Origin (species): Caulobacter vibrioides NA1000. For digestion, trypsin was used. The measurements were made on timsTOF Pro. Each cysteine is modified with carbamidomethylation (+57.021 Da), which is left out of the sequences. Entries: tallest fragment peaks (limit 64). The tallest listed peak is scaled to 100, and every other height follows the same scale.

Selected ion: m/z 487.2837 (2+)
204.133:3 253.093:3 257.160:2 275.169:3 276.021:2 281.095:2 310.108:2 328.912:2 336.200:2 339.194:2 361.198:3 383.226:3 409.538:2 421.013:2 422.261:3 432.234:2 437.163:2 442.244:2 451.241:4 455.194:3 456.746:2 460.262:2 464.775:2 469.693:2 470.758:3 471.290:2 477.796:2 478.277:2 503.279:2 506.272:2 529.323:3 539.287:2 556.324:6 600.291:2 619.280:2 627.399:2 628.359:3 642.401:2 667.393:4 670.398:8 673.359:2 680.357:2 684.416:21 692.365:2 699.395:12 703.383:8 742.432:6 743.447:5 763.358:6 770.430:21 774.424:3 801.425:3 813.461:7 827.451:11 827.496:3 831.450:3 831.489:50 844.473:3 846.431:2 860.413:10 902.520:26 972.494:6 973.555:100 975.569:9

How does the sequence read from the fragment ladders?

The neutral mass is 972.553 Da for the 2+ precursor at m/z 487.2837.

With water plus a proton (19.018) as the starting point, the y ladder from the C-terminus reads:
y2 204.133: +185.115 = a gap, perhaps G + K
y3 275.169: +71.036 = A
y5 471.290: +196.121 = a gap, perhaps P + V
y6 627.399: +156.109 = R
y7 684.416: +57.017 = G
y8 831.489: +147.073 = F
y9 902.520: +71.031 = A
Whole peptide (MH+) minus the last y ion: 71.04 = A

b ladder, read from the N-terminal end, beginning with a proton (1.007):
b ion 503.279: +502.272 = a stretch of undetermined residues
b ion 699.395: +196.116 = a gap, perhaps P + V
b ion 770.430: +71.035 = A
b ion 827.451: +57.021 = G
Remainder from the last b ion to MH+ minus water: 128.10 = K

Together the steps give AAFGR[196.116]AGK, with each open stretch written as its mass.

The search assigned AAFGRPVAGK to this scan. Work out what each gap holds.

The gap of 196.116 is PV, calculated 196.121.
The peptide's calculated mass is 972.550 Da.

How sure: 99%
Matched peaks: {"y2": 204.13, "y3-H2O": 257.16, "y3": 275.17, "internal FGR": 361.20, "internal AFGR": 432.23, "y5": 471.29, "precursor-H2O++": 478.28, "b5": 503.28, "y6": 627.40, "y7-NH3": 667.39, "y7": 684.42, "b7": 699.40, "a8": 742.43, "b8": 770.43, "b9": 827.45, "y8": 831.49, "y9": 902.52, "precursor": 973.56}